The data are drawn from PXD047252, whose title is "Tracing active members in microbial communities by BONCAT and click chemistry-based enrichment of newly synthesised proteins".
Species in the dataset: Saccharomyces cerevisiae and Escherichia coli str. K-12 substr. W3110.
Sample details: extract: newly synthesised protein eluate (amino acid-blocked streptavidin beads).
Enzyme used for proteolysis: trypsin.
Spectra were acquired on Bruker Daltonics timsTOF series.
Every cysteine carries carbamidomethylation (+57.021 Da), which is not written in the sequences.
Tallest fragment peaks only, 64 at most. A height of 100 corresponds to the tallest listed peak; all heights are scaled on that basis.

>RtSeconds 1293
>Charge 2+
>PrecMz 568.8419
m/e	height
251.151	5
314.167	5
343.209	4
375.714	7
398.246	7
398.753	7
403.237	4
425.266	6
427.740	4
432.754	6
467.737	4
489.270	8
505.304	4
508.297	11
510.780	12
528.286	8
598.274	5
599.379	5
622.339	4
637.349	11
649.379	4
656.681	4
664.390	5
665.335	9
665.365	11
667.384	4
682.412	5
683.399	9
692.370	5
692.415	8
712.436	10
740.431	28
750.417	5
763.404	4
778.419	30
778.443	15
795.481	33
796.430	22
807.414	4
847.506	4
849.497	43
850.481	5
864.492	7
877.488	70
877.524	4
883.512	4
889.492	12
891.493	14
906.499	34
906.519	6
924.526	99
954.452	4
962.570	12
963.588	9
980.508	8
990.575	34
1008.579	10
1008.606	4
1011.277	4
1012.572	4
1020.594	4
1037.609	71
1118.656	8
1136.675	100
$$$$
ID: VIEIREHLK
Reliability: very high
Precursor mass error: -1.8 ppm
Share of listed intensity explained: 56%
Cleavages seen: 6 of 8
Protein match: Pyruvate kinase I (pykF, P0AD62)
Species: Escherichia coli
Precursor neutral mass: 1135.669 Da
Specificity: one end was not made by the enzyme
Order not fixed by the main ion series: I4-E6
Ions assigned: 251.151: internal HL, 398.246: y6^2, 664.390: y5-18, 712.436: a6, 740.431: b6, 795.481: y6, 849.497: a7, 877.488: b7, 906.519: y7-18, 924.526: y7, 990.575: b8, 1020.594: y8-17, 1037.609: y8, 1136.675: prec